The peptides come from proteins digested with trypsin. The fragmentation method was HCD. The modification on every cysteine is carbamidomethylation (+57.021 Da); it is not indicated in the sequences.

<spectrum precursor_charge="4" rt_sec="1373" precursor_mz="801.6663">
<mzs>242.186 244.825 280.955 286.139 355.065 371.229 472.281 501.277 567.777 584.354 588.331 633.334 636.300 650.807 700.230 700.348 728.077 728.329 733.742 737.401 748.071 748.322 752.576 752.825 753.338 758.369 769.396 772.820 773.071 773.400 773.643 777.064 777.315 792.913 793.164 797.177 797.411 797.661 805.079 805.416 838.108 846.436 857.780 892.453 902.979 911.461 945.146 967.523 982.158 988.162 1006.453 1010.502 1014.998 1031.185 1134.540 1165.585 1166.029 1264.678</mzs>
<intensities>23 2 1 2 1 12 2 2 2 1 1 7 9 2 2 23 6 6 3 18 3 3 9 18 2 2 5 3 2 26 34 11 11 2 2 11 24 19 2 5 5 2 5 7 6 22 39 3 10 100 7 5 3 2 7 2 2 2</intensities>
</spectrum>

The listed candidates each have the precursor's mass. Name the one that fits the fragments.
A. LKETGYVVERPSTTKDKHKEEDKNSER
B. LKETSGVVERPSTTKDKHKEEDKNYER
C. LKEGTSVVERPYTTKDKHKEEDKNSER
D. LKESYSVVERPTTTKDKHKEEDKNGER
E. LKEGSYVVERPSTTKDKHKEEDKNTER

(A)
Matched b and y ions: 20 for A, 7 for B, 14 for C, 5 for D and 5 for E.

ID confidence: 99%
Fragment ions:
242.19,b2
286.14,internal PST
371.23,b3
472.28,b4
501.28,b9-H2O(2+)
567.78,y9(2+)
588.33,b10(2+)
633.33,y5
636.30,y10(2+)
700.35,y11(2+)
773.40,y26(4+)
797.41,parent-NH3(4+)
797.66,parent-NH3(4+) 13C
805.08,y20(3+)
805.42,y20(3+) 13C
838.11,y21(3+)
857.78,b22(3+)
892.45,y22(3+)
902.98,b16(2+)
911.46,y23(3+)
945.15,y24(3+)
988.16,y25(3+)
1006.45,y8
1010.50,b26(3+)
1015.00,y17(2+)
1134.54,y9